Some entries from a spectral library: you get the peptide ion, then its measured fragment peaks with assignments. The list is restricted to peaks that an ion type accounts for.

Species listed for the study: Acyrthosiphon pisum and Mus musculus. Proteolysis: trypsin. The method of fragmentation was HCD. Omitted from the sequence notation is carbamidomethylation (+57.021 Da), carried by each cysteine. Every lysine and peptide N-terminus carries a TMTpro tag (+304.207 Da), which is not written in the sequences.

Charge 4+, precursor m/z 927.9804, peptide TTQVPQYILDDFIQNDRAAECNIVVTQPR
* 734.437 | 100 (b4)
* 635.369 | 57 (b3)
* 1238.111 | 47 (y21^2 M+1)
* 226.119 | 39 (int(PQ))
* 1181.569 | 35 (y20^2 M+1)
* 1066.542 | 25 (y18^2 M+1)
* 1124.055 | 24 (y19^2 M+1)
* 389.182 | 20 (int(PQY))
* 136.076 | 20 (immonium Y)
* 699.415 | 20 (y6)
* 1237.609 | 17 (y21^2)
* 959.549 | 16 (b6)
* 1181.068 | 14 (y20^2)
* 706.442 | 13 (a4)
* 1066.040 | 12 (y18^2)
* 993.008 | 11 (y17^2 M+1)
* 936.465 | 11 (y16^2 M+1)
* 600.347 | 10 (y5)
* 757.900 | 10 (y13^2 M+1)
* 1123.544 | 10 (y19^2)
* 757.399 | 10 (y13^2)
* 935.964 | 7 (y16^2)
* 255.145 | 7 (y2-NH3)
* 1294.152 | 7 (y22^2)
* 507.310 | 7 (b2)
* 992.507 | 7 (y17^2)
* 272.172 | 7 (y2)
* 501.278 | 6 (y4)
* 198.124 | 6 (int(PQ-CO))
* 406.262 | 6 (b1)
* 1375.684 | 6 (y23^2)
* 607.374 | 6 (a3)
* 120.081 | 6 (immonium F)
* 1122.613 | 5 (b7)
Match probability: 0.99